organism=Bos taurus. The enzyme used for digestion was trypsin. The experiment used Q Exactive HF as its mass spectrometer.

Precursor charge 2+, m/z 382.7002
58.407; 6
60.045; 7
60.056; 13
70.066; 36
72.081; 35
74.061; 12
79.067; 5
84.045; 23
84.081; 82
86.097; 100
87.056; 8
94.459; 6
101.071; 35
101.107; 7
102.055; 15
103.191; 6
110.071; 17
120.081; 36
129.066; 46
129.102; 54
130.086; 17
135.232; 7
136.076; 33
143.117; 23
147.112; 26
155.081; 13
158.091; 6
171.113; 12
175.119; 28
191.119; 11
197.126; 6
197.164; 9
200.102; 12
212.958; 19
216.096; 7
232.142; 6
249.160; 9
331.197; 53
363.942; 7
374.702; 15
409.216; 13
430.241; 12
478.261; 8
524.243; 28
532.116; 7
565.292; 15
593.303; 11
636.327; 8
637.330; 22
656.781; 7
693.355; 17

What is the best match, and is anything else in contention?
AGASFPSK (0.99)

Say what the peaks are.
immonium S 60.045
immonium P 70.066
immonium K-NH3 84.081
a2 101.071
immonium K 101.107
immonium F 120.081
b2 129.066
y1-H2O 129.102
y1-NH3 130.086
y1 147.112
b3 200.102
GAS internal 216.096
y3 331.197
y4 478.261
y5 565.292
y6 636.327
y7 693.355

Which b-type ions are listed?
b2 and b3.

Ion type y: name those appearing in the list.
y1, y3, y4, y5, y6 and y7.